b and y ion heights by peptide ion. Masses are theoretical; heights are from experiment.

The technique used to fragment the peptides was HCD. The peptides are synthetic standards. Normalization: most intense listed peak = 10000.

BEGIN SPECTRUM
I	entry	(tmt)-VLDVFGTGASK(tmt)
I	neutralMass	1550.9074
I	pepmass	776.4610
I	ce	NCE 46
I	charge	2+
Mass       Int.       ion
================================
557.350    10000      b3+
329.239    6001       b1+
442.323    1801       b2+
376.276    1600       y1+
463.308    1500       y2+
656.418    1000       b4+
591.366    800        y4+
749.435    600        y6+
534.345    400        y3+
692.414    300        y5+
803.486    300        b5+
896.504    300        y7+
860.508    200        b6+
995.572    100        y8+
END SPECTRUM

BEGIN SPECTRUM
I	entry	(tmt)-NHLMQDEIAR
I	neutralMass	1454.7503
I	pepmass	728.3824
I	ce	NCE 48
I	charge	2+
Mass       Int.       ion
================================
481.272    10000      b2+
175.119    9102       y1+
344.213    7300       b1+
488.283    4299       y4+
594.356    3401       b3+
359.240    2200       y3+
246.156    1500       y2+
484.745    1300       b6++
725.397    1000       b4+
862.409    800        y7+
968.482    800        b6+
603.310    600        y5+
975.493    600        y8+
731.368    400        y6+
427.231    300        b5++
1112.552   300        y9+
END SPECTRUM

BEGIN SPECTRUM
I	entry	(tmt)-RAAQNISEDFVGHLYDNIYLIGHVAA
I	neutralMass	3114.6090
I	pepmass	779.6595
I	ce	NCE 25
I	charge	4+
Mass       Int.       ion
================================
758.389    10000      b18+++
589.983    9790       b14+++
552.288    9375       b13+++
552.623    7085       y15+++
812.743    6875       b19+++
850.438    6040       b20+++
759.399    5835       b12++
682.680    5415       b16+++
454.241    4375       y5+
720.694    3750       b17+++
1348.690   3750       y12+
644.337    3542       b15+++
607.820    3125       b9++
843.472    3125       y8+
907.140    2917       b22+++
828.431    2500       y15++
1137.079   2500       b18++
827.929    2084       b13++
1218.611   2084       b19++
681.354    1875       b10++
888.132    1875       b21+++
1185.626   1875       y11+
1461.774   1875       y13+
680.409    1666       y7+
730.888    1666       b11++
951.499    1666       y17++
567.325    1459       y6+
731.390    1459       y13++
884.471    1459       b14++
1009.528   1459       b25+++
1070.599   1459       y10+
1275.153   1250       b20++
397.219    1042       y4+
442.269    833        b6++
END SPECTRUM

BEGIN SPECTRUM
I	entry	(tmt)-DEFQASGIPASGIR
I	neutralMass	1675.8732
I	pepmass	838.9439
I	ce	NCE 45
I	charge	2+
Mass       Int.       ion
================================
345.197    10000      b1+
474.240    7202       b2+
175.119    6899       y1+
621.308    3000       b3+
749.367    2600       b4+
600.346    1801       y6+
964.457    1400       b7+
820.404    1000       b5+
907.436    800        b6+
432.257    700        y4+
288.203    500        y2+
857.484    500        y9+
928.521    500        y10+
770.452    400        y8+
503.294    300        y5+
429.246    200        y9++
713.430    200        y7+
1056.580   200        y11+
1077.541   200        b8+
1203.648   200        y12+
1332.691   200        y13+
END SPECTRUM

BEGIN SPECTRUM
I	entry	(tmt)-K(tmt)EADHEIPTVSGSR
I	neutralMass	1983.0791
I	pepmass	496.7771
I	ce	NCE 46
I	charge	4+
Mass       Int.       ion
================================
451.771    10000      b4++
520.300    1300       b5++
703.373    1300       y7+
606.321    1100       y6+
505.273    900        y5+
406.204    800        y4+
175.119    600        y1+
358.739    500        b2++
394.258    400        b3++
584.822    400        b6++
902.535    400        b4+
319.172    200        y3+
347.203    200        b5+++
294.218    100        b1++
390.217    100        b6+++
END SPECTRUM

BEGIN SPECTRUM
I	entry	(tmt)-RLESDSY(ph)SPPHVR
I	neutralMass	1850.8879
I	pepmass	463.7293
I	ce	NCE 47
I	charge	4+
Mass       Int.       ion
================================
415.732    10000      b5++
175.119    3501       y1+
508.299    3101       y4+
459.248    2900       b6++
411.246    1899       y3+
274.187    1200       y2+
314.703    800        b3++
830.457    700        b5+
254.653    600        y4++
605.352    500        y5+
358.219    400        b4++
715.430    300        b4+
END SPECTRUM

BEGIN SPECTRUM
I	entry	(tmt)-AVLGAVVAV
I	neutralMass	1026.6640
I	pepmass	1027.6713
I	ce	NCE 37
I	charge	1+
Mass       Int.       ion
================================
641.418    10000      b5+
400.276    7998       b2+
570.381    7402       b4+
301.207    6602       b1+
740.487    4500       b6+
513.360    3899       b3+
839.555    1400       b7+
910.592    400        b8+
189.123    100        y2+
END SPECTRUM

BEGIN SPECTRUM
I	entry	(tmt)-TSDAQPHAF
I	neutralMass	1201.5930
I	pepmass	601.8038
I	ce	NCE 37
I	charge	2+
Mass       Int.       ion
================================
732.373    10000      b5+
533.277    3501       b3+
604.314    3301       b4+
483.746    1100       b7++
471.235    800        y4+
374.182    500        y3+
331.218    200        b1+
519.264    200        b8++
829.425    200        b6+
166.086    100        y1+
236.121    100        y4++
418.250    100        b2+
END SPECTRUM

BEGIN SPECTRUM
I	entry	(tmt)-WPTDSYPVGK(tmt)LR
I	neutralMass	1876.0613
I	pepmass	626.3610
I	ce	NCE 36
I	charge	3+
Mass       Int.       ion
================================
731.417    10000      y11++
574.853    6099       y8++
416.250    4099       b1+
729.377    3501       b4+
898.604    3101       y6+
449.805    2600       y6++
816.409    2000       b5+
175.119    1400       y1+
979.472    1100       b6+
702.482    700        y4+
851.982    700        b11++
1461.826   600        y11+
531.337    500        y7++
682.890    500        y10++
1148.699   500        y8+
632.367    400        y9++
795.440    400        b10++
801.551    400        y5+
351.745    300        y4++
614.350    300        b3+
1061.667   300        y7+
1263.726   300        y9+
1364.774   300        y10+
288.203    200        y2+
END SPECTRUM

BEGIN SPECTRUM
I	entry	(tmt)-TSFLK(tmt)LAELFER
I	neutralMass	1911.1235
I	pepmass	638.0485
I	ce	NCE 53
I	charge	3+
Mass       Int.       ion
================================
175.119    10000      y1+
518.334    3701       b5++
565.318    3701       b3+
418.250    3201       b2+
331.218    2400       b1+
564.314    1899       y4+
574.876    1700       b6++
678.402    1400       b4+
610.394    1100       b7++
304.162    900        y2+
226.119    600        y3++
451.230    600        y3+
674.916    500        b8++
764.394    500        y6+
877.478    500        y7+
693.357    300        y5+
END SPECTRUM

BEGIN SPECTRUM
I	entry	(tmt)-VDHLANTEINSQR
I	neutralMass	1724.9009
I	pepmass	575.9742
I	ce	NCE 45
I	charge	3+
Mass       Int.       ion
================================
444.266    10000      b2+
581.324    4299       b3+
291.166    1899       b3++
175.119    1300       y1+
329.239    1000       b1+
617.337    800        y5+
504.252    700        y4+
347.708    400        b4++
390.210    400        y3+
746.379    400        y6+
847.427    300        y7+
961.470    300        y8+
1032.507   300        y9+
303.178    200        y2+
383.226    200        b5++
694.409    200        b4+
765.446    100        b5+
END SPECTRUM

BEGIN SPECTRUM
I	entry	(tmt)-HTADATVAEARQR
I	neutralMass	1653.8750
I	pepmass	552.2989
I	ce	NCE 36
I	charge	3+
Mass       Int.       ion
================================
501.278    10000      y9++
265.662    5801       y4++
654.341    5098       b4+
327.674    4800       b4++
175.119    4600       y1+
644.834    4199       y12++
413.716    2600       b6++
363.193    2500       b5++
367.229    2200       b1+
740.889    2000       b12++
826.426    2000       b6+
725.378    1801       b5+
676.860    1700       b11++
659.358    1400       y5+
730.395    1400       y6+
303.178    1300       y2+
530.316    1200       y4+
594.310    800        y11++
415.236    700        y7++
539.314    700        b3+
558.791    700        y10++
468.277    600        b2+
END SPECTRUM

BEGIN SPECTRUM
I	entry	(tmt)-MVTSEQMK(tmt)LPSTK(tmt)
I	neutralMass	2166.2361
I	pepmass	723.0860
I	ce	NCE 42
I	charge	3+
Mass       Int.       ion
================================
661.408    10000      y4+
361.211    5098       b1+
376.276    4199       y1+
697.383    2800       b8++
460.279    2300       b2+
905.460    2200       b6+
774.492    2000       y5+
777.401    1899       b5+
561.327    1700       b3+
477.323    1600       y2+
564.355    1200       y3+
648.359    1200       b4+
1036.500   1000       b7+
631.899    800        y7++
753.925    700        b9++
904.024    400        y12++
566.379    300        y6++
END SPECTRUM